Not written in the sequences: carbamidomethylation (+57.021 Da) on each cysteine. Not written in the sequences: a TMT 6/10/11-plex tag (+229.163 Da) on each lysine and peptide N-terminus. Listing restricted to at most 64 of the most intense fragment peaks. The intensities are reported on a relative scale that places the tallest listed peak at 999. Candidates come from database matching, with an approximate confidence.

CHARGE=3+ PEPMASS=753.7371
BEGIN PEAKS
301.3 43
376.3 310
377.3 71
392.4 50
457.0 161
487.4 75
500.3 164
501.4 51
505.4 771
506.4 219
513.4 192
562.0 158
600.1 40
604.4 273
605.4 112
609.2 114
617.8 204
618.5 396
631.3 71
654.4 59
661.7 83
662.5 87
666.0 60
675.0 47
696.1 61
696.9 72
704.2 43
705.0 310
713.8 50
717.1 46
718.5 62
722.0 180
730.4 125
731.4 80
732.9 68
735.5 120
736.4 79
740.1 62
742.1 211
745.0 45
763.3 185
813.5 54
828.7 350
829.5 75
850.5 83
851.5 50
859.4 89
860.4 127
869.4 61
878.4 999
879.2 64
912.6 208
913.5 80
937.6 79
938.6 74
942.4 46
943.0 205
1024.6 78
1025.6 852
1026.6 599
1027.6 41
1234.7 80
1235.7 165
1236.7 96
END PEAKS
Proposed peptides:
* APQQEELPLSSDMVEK | 0.99
Molecular formula: C92[13C]8H165N21[15N]2O33S
Calculated mass: 2258.1870 Da
Precursor error: +1.1 ppm
Matched intensity: 69%
Backbone bonds with an ion: 12 of 15
Species: Homo sapiens
Neutral mass: 2258.189 Da
Residues the ladder does not order: P2-Q4
Peak identities:
- 301.3: b1
- 376.3: y1
- 377.3: y1 isotope
- 457.0: b6 2+
- 487.4: y2-H2O
- 505.4: y2
- 506.4: y2 isotope
- 562.0: b8 2+
- 604.4: y3
- 605.4: y3 isotope
- 617.8: y9 2+
- 618.5: b9 2+
- 654.4: b4
- 661.7: b10 2+
- 718.5: y4-NH3
- 735.5: y4
- 763.3: b12 2+
- 828.7: b13 2+
- 850.5: y5
- 851.5: y5 isotope
- 878.4: b14 2+
- 912.6: b6
- 913.5: b6 isotope
- 937.6: y6
- 1024.6: y7
- 1025.6: b7
- 1026.6: b7 isotope
- 1234.7: y9
- 1235.7: b9
- 1236.7: b9 isotope

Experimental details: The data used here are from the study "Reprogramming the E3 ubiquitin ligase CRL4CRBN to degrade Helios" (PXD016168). Organism: Homo sapiens. The sample: run type: fraction series; strain: Jurkat; material: cells; health: T-cell acute lymphoblastic leukemia cell line; time: 4 hours; tmt channels: vehicle (DMSO) x3, ALV1 1 µM, ALV2 1 µM; fraction: 13. The protease here was trypsin. Instrument: Orbitrap Fusion Lumos (fragmentation by CID). Expect fragment mass errors of up to 0.5 m/z.